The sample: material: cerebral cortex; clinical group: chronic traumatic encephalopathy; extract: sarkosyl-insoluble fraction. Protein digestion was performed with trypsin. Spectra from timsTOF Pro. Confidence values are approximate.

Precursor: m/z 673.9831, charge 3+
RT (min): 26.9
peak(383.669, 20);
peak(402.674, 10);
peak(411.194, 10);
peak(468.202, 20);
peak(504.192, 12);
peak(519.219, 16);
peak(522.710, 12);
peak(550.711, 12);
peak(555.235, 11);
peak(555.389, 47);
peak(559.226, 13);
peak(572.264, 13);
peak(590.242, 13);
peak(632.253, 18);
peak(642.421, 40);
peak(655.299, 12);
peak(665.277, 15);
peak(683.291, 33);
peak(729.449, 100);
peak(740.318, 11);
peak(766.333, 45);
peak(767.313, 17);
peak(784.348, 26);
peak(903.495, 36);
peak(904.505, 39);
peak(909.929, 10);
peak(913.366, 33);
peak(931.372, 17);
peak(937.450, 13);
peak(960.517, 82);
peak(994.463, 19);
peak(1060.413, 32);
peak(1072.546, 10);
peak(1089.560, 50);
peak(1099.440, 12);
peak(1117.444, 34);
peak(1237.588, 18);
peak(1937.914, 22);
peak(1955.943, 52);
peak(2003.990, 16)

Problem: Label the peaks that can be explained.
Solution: 729.449 y7+; 960.517 y9+; 1089.560 y10+; 555.389 y5+; 766.333 b7-H2O+; 642.421 y6+; 904.505 y8+ isotope; 903.495 y8+; 1117.444 b10+; 683.291 b6+; 913.366 b8-H2O+; 1060.413 b9+; 784.348 b7+; 383.669 b7-H2O++; 468.202 b4+; 931.372 b8+; 767.313 b7-NH3+; 665.277 b6-H2O+; 559.226 b10++; 1099.440 b10-H2O+; 550.711 b10-NH3++; 655.299 a6+; 555.235 b5+; 1072.546 y10-NH3+

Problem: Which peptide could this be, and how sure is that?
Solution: AMHQSQTM[Oxidation]EGC[Propionamide]SSPIVVK
Probability: 99%
Lower-ranked matches: none

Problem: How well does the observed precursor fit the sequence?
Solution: m/z (calc) = 673.9814; error = +2.5 ppm.

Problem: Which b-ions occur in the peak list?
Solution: b4, b5, b6, b7, b8, b9 and b10.

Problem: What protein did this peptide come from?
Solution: CUGBP Elav-like family member 2 (CELF2, O95319), residues 191 to 208.